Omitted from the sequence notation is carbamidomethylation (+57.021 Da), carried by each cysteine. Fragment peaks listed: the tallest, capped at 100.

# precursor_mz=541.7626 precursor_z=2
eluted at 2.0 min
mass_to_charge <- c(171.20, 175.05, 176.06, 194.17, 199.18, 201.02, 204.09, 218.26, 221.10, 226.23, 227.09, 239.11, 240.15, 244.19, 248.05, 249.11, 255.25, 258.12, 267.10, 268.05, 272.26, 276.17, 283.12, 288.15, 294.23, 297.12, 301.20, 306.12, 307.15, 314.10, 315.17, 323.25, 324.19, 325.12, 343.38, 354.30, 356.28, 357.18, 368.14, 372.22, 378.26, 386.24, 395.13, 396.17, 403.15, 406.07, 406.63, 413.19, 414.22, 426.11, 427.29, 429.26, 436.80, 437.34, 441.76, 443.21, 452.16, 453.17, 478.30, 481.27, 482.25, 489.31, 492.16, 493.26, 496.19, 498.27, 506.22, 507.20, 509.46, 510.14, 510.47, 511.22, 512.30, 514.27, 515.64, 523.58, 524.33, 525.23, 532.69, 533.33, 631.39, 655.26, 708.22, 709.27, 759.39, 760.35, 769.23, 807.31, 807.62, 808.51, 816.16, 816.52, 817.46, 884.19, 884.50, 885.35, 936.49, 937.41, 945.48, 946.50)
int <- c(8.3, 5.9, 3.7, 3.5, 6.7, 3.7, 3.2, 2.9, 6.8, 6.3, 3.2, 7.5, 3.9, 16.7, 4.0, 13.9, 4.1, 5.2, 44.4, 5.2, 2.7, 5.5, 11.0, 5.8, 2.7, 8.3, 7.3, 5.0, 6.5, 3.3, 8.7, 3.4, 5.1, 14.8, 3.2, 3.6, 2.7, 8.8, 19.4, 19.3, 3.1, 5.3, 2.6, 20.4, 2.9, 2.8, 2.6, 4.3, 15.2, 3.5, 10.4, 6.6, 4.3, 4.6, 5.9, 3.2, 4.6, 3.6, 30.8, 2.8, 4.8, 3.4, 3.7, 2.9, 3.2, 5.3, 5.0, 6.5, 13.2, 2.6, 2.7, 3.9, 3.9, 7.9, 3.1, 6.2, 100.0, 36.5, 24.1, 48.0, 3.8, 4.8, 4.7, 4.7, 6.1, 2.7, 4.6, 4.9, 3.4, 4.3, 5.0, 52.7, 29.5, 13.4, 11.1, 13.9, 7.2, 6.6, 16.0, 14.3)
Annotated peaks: 276.17 -> y(2) +EK, 489.31 -> y(4) +NV, 631.39 -> y(6) +AA, 759.39 -> y(8) +GA, 816.52 -> y(9) +G, 945.48 -> y(10) +E, 267.10 -> b(2) +HE, 324.19 -> b(3) +G, 452.16 -> b(5) +GA, 708.22 -> b(8) +AAN, 807.31 -> b(9) +V, 936.49 -> b(10) +E, 357.18 -> y(3)-H2O, 249.11 -> b(2)-H2O, 306.12 -> b(3)-H2O, 239.11 -> a(2), 532.69 -> p-H2O²⁺, 760.35 -> y(8)+i, 817.46 -> y(9)+i
Possible peptides: {"HEGGAAANVEK": 0.99}
Chemical formula: C44H71N15O17 | Calculated mass: 1081.5152 Da | Explained intensity: 26% | Protein match: Uncharacterized protein (AB1Y20_019477, A0AB34JU93) | Location: 91-101 | Species: Prymnesium parvum | Neutral mass: 1081.511 Da

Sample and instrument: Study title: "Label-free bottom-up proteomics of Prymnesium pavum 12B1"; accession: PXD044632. Organism(s): Prymnesium parvum. Conditions of this sample: strain: 12B1; material: lyophilized cell pellet; extract: tryptic peptides (urea/SDS lysate). Proteins were proteolysed with trypsin. Instrument: Orbitrap Fusion (fragmentation by CID). Low-resolution MS/MS; allow 0.5 m/z on fragment masses.